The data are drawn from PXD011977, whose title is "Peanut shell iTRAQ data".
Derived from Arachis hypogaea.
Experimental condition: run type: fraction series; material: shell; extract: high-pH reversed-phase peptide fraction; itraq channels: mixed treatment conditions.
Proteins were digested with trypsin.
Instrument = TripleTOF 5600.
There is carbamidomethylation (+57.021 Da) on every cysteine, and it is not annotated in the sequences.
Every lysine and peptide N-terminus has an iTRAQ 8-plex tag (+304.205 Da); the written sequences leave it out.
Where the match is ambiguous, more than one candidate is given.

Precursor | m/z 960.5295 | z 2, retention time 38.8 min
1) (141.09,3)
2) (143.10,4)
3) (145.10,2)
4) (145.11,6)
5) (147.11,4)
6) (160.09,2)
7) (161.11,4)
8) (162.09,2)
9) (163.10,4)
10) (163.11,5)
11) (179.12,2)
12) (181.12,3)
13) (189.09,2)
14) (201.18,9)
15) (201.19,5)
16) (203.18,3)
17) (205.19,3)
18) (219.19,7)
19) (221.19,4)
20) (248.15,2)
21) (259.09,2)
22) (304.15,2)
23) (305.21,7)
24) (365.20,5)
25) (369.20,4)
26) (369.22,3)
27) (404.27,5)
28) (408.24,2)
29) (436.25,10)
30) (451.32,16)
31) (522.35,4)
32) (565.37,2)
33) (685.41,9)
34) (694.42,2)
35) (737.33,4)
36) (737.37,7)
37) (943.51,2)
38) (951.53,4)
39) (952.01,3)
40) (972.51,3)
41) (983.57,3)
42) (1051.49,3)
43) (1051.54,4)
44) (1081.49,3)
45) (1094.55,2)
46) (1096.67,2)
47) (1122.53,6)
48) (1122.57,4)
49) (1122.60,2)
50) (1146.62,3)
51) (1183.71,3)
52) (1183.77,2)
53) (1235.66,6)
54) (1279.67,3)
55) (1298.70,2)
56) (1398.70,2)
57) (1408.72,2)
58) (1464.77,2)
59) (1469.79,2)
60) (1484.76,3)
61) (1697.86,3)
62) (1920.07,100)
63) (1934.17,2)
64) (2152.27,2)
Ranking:
1) MWDSLNAIYAK	0.99
Molecular formula: C74[13C]14H138N20[15N]2O23S | Monoisotopic mass: 1919.0436 Da | Precursor mass error: +0.4 ppm | Species: Arachis hypogaea | Measured neutral mass: 1919.044 Da | Order not shown by the fragments: none
Assignments: 451.32 = y1, 522.35 = y2, 685.41 = y3, 983.57 = y6, 1096.67 = y7, 1183.71 = y8, 1298.70 = y9, 436.25 = b1, 737.37 = b3, 1051.54 = b6, 1122.57 = b7, 1235.66 = b8, 1398.70 = b9, 1094.55 = a7, 951.53 = precursor-H2O(2+), 952.01 = precursor-NH3(2+)